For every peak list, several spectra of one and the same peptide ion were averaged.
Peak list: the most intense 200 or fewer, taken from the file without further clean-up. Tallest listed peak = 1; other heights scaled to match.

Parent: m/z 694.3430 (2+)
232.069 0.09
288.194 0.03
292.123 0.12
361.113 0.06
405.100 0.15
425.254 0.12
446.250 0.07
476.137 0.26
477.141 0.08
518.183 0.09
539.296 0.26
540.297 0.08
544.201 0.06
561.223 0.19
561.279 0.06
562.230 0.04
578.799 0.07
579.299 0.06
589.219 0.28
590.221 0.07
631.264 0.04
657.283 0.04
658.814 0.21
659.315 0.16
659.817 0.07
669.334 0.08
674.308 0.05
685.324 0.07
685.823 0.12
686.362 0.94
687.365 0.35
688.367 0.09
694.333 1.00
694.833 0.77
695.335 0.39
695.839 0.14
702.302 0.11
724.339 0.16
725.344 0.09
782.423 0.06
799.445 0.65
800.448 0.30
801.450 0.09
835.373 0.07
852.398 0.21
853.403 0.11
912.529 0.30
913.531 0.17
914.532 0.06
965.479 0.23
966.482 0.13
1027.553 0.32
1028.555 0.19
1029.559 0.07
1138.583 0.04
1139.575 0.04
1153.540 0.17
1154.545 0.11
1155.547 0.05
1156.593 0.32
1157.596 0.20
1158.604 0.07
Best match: AC(cam)EDLIFNHLR
Posterior probability: 99%
Alternatives: none
Modified residues: carbamidomethylation on C2; Explained intensity: 84%; Bond coverage: 8 of 10
Fragment annotation: 425.254 y3, 539.296 y4, 686.362 y5, 799.445 y6, 912.529 y7, 1027.553 y8, 1156.593 y9, 578.799 y9++, 658.814 y10++, 232.069 b2, 361.113 b3, 476.137 b4, 589.219 b5, 702.302 b6, 669.334 y5-NH3, 782.423 y6-NH3, 1138.583 y9-H2O, 1139.575 y9-NH3, 561.223 a5, 674.308 a6, 685.324 precursor-H2O++, 685.823 precursor-NH3++, 694.333 precursor++, 405.100 int. C(cam)ED, 518.183 int. C(cam)EDL, 477.141 b4 iso1, 540.297 y4 iso1, 562.230 a5 iso1, 579.299 y9++ iso1, 590.221 b5 iso1, 659.315 y10++ iso1, 659.817 y10++ iso2, 687.365 y5 iso1, 688.367 y5 iso2, 694.833 precursor++ iso1, 695.335 precursor++ iso2, 695.839 precursor++ iso3, 800.448 y6 iso1, 801.450 y6 iso2, 913.531 y7 iso1, 914.532 y7 iso2, 1028.555 y8 iso1, 1029.559 y8 iso2, 1157.596 y9 iso1, 1158.604 y9 iso2

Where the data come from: The sample is from Zea mays. Fragmentation was done with CID.